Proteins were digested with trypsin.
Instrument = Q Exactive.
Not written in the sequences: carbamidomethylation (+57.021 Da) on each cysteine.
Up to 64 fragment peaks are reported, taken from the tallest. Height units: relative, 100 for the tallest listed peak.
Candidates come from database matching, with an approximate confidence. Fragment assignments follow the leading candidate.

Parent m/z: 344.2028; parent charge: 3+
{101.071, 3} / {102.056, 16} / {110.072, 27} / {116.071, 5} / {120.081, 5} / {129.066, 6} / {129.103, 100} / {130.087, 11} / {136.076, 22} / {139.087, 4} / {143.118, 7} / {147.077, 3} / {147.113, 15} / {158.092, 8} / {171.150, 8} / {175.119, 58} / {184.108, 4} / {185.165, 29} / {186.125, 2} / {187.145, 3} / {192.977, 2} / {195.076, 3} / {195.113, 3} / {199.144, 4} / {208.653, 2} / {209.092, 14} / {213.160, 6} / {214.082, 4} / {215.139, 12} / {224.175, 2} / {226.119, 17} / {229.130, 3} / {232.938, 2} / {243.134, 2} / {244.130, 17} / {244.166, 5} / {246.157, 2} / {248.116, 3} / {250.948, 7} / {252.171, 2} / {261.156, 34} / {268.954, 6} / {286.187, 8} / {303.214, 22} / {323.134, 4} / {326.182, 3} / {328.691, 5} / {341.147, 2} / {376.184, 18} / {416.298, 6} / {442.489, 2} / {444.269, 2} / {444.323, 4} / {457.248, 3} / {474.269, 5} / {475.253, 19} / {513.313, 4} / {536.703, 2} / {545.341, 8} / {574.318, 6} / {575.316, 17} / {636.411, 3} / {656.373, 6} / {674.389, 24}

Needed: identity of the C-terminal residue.
Arginine (R).

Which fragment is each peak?
175.119,y1
674.389,y5
303.214,y2
226.119,b2-H2O
244.130,b2
102.056,immonium E
545.341,y4
158.092,y1-NH3
286.187,y2-NH3
416.298,y3
656.373,y5-H2O
328.691,y5-H2O(2+)
208.653,y3(2+)

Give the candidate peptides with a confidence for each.
DKIEEIKR (very high)

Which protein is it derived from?
UvrABC system protein B (uvrB, A0A0B7GWA5, Treponema phagedenis), residues 652 to 659 (other genes whose proteins hold it: 1).

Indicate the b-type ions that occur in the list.
b2.